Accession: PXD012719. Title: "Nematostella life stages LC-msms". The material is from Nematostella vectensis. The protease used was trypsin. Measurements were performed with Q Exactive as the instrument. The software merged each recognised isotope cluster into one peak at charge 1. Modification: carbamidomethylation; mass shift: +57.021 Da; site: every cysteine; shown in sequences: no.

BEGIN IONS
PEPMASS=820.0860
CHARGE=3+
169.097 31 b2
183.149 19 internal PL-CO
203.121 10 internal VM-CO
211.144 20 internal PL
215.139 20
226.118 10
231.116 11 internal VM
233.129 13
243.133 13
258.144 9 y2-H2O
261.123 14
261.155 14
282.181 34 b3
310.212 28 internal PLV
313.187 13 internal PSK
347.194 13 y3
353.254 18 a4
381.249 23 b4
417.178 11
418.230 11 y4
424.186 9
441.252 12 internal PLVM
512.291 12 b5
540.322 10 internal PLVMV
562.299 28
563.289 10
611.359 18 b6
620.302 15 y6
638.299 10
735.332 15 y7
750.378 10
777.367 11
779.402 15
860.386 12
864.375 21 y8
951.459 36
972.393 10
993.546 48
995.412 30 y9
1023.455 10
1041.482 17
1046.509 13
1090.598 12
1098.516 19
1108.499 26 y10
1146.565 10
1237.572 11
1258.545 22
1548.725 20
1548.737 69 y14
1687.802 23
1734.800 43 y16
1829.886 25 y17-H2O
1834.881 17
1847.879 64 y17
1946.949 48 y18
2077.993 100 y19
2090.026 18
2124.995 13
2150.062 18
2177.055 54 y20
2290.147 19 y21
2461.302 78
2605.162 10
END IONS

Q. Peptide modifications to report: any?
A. None.

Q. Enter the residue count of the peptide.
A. It has 23 residues.

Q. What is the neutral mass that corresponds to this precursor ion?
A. From (m/z − 1.00728) × 3 we get 2457.236 Da.

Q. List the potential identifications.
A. APLVMVIGEPSKQLMEDMAAAEK
Confidence: 0.99

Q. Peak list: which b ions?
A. b2, b3, b4, b5 and b6.

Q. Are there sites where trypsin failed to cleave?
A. 1 missed: after K12.